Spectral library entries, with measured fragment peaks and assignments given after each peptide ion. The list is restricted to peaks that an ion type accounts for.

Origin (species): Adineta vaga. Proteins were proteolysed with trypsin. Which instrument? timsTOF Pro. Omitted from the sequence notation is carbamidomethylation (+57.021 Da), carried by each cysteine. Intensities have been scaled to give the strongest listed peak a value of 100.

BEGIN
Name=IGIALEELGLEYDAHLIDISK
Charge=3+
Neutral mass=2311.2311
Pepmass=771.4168
#m/z (Th)	Abundance	ion
234.144	30.0	y2
242.152	24.4	int GIA
284.197	26.1	b3
327.240	27.0	a4
355.236	85.3	b4
575.340	37.0	y5
587.811	32.5	y10++
597.359	24.0	b6
652.333	41.5	y11++
726.404	61.9	b7
737.384	87.1	y13++
793.926	64.4	y14++
794.429	97.9	y14++ iso1
825.483	39.1	y7
858.446	49.5	y15++
858.947	67.5	y15++ iso1
896.514	45.7	b9
914.466	53.3	y16-NH3++
922.974	25.6	y16++
970.501	29.9	y17-H2O++
1011.543	47.8	y9
1015.025	100.0	y18++
1100.075	37.9	y20++
1174.613	30.4	y10
1303.667	23.8	y11
END
Estimated confidence: 99%

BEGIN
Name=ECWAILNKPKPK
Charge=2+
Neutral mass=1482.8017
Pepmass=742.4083
#m/z (Th)	Abundance	ion
290.081	15.8	b2
458.148	18.0	b3-H2O
469.316	39.3	y4
476.161	33.9	b3
504.839	12.4	y9++
529.190	36.8	b4-H2O
547.196	72.8	b4
597.408	15.7	y5
597.874	16.0	y10++
598.376	22.6	y10++ iso1
632.286	18.4	a5
660.280	32.4	b5
711.449	56.1	y6
733.400	77.3	prec-H2O++
773.365	13.8	b6
824.536	100.0	y7
937.618	66.1	y8
1008.659	42.8	y9
END
Estimated confidence: 99%

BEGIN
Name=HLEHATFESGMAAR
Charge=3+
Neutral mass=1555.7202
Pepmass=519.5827
#m/z (Th)	Abundance	ion
259.130	9.2	b4++
294.649	9.8	b5++
317.192	10.3	y3
336.168	24.6	b6-H2O++
345.173	26.7	b6++
362.184	23.1	b3-H2O
380.193	23.0	b3
448.236	10.7	y4
489.258	9.4	a4
505.258	38.9	y5
513.579	6.5	prec-H2O+++
517.253	37.8	b4
517.739	6.5	b9-H2O++
560.294	12.0	a5
588.290	17.2	b5
592.288	100.0	y6
671.327	26.1	b6-H2O
689.336	13.9	b6
703.320	19.3	y7-H2O
721.332	87.5	y7
836.400	7.5	b7
850.388	7.6	y8-H2O
868.396	50.2	y8
952.432	8.9	y9-NH3
969.451	21.9	y9
END
Estimated confidence: 99%

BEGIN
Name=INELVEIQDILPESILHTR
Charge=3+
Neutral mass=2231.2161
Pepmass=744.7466
#m/z (Th)	Abundance	ion
276.167	11.3	y2
357.177	33.3	b3
442.268	13.9	a4
456.247	15.6	int NELV
470.258	11.3	b4
476.765	21.5	y8++
626.024	8.4	y16+++
698.373	13.5	b6
711.393	9.0	y12++
726.433	13.5	y6
811.452	9.9	b7
881.985	16.6	y15++
952.522	100.0	y8
1003.056	17.2	y17++
1048.583	8.4	y9-NH3
1065.604	8.6	y9
END
Estimated confidence: 99%

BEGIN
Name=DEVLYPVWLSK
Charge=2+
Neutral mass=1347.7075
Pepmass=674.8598
#m/z (Th)	Abundance	ion
245.077	35.5	b2
261.123	4.5	int YP
344.147	50.0	b3
360.191	6.9	int YPV
446.756	9.0	y7++
457.234	15.0	b4
496.291	15.5	int PVWL
533.312	18.5	y4
729.429	100.0	y6
892.491	69.3	y7
1005.582	31.6	y8
1104.629	6.7	y9
END
Estimated confidence: 99%